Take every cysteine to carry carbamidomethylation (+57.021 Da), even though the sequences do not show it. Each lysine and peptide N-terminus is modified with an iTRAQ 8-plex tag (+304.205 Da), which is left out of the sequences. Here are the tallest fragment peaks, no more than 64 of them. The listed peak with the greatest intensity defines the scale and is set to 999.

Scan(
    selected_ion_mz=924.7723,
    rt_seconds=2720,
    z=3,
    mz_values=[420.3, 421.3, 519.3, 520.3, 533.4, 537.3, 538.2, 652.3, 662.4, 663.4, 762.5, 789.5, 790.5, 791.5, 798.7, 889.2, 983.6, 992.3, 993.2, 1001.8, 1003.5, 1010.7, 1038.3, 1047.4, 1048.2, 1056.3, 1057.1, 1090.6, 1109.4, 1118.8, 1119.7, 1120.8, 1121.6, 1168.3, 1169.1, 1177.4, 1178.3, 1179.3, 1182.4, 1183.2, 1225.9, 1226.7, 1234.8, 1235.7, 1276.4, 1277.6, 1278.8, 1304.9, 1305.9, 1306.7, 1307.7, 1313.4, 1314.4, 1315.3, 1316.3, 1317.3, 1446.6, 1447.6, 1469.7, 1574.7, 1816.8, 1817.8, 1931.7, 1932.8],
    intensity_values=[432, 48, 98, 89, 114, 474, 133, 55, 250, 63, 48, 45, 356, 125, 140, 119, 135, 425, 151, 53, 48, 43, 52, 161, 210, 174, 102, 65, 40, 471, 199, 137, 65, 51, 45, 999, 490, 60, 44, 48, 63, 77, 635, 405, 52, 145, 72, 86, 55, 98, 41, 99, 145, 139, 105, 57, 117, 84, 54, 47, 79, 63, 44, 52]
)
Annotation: 537.3 [y4], 652.3 [y5 +D], 1003.5 [y8 +SYT], 1090.6 [y9 +S], 1306.7 [y11 +ES], 1469.7 [y12 +Y], 992.3 [y16^2], 1056.3 [y17^2 +Q], 1177.4 [y19^2 +LE], 420.3 [b1 +D], 533.4 [b2 +L], 662.4 [b3 +E], 790.5 [b4 +Q], 798.7 [b10^2], 1010.7 [b14^2], 1118.8 [b16^2 +TD], 519.3 [y4-18], 1168.3 [y19-18^2], 789.5 [b10-18^2], 762.5 [a4], 1047.4 [y17-17^2 or y17-18^2], 421.3 [b1+i], 538.2 [y4+i], 663.4 [b3+i], 791.5 [b4+i], 1307.7 [y11+i]
ID: DLEQPPYRYESSSYTDQFSR
Probability: 0.99
Molecular formula: C115[13C]7H178N31[15N]O42; Calculated mass: 2771.2982 Da; Share of listed intensity explained: 52%; Cleavages seen: 12 of 19; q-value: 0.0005; From protein: Tight junction protein ZO-1 (Tjp1, A0A0G2K2P5); Precursor neutral mass: 2771.295 Da; Order not shown by the fragments: P5-R8, S13-Y14, Q17-R20

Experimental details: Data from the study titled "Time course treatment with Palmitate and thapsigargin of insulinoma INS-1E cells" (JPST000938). Taxon: Rattus rattus. Experimental condition: material: INS-1E insulinoma cells; strain: INS-1E. Enzyme: trypsin. Instrument used: LTQ Orbitrap Velos. Fragmentation used: CID. Expect fragment mass errors of up to 0.5 m/z.